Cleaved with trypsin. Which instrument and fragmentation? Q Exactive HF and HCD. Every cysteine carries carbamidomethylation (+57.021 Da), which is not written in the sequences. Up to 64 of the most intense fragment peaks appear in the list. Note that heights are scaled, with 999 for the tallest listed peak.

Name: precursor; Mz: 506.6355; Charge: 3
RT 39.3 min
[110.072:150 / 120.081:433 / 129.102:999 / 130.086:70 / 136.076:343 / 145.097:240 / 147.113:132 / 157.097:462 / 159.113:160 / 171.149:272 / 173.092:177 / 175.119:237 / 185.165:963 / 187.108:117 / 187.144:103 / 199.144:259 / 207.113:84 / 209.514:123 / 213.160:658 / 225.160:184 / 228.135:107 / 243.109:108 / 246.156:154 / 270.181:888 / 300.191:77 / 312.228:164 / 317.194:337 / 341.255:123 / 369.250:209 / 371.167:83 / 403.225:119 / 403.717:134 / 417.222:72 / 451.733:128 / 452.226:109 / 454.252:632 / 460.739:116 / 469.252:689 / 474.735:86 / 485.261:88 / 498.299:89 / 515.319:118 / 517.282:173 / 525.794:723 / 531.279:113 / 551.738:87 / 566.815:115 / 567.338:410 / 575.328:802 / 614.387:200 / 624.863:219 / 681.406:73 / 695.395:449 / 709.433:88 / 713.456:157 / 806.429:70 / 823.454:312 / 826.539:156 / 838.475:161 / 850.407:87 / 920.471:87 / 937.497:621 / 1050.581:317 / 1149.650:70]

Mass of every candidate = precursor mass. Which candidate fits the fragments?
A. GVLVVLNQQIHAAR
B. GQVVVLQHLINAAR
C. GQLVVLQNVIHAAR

Answer: A
b and y ions that find a matching peak: 18 for A, 3 for B and 5 for C.

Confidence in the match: near certain
Fragment annotation: 110.072 (imm H); 129.102 (a2); 157.097 (b2); 171.149 (internal VV-CO); 175.119 (y1); 185.165 (internal VL-CO); 199.144 (internal VV); 213.160 (internal VL); 228.135 (internal LN); 243.109 (internal NQ); 246.156 (y2); 270.181 (b3); 312.228 (internal VLV); 317.194 (y3); 341.255 (a4); 369.250 (b4); 371.167 (internal NQQ); 403.717 (y7-NH3²⁺); 454.252 (y4); 460.739 (y8-NH3²⁺); 469.252 (y8²⁺); 517.282 (y9-NH3²⁺); 525.794 (y9²⁺); 566.815 (y10-NH3²⁺); 567.338 (y5); 575.328 (y10²⁺); 624.863 (y11²⁺); 681.406 (y12²⁺); 695.395 (y6); 806.429 (y7-NH3); 823.454 (y7); 920.471 (y8-NH3); 937.497 (y8); 1050.581 (y9); 1149.650 (y10)